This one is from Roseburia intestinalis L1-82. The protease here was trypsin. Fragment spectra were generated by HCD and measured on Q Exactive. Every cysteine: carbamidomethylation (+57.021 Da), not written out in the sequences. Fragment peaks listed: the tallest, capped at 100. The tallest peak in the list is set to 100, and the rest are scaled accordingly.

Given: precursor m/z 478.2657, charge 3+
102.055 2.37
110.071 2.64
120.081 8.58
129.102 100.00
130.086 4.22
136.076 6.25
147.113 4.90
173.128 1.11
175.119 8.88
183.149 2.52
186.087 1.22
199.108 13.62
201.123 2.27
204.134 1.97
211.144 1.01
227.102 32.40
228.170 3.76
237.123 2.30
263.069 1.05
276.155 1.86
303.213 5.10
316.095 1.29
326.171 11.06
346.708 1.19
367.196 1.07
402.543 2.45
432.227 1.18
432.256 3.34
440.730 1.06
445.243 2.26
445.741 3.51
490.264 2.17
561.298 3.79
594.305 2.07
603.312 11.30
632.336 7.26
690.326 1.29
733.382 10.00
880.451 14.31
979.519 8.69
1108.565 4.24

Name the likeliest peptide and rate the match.
VKPEVFTAEEKR (prob. 0.99)

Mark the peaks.
880.45: y_7
603.31: y_10²⁺
326.17: int PEV
733.38: y_6
175.12: y_1
979.52: y_8
120.08: immonium F
632.34: y_5
303.21: y_2
1108.57: y_9
561.30: y_4
228.17: b_2
432.26: y_3
402.54: y_10³⁺
102.06: immonium E
445.24: y_11³⁺
490.26: y_8²⁺
594.31: y_10-H2O²⁺
367.20: y_6²⁺
440.73: y_7²⁺
211.14: b_2-NH3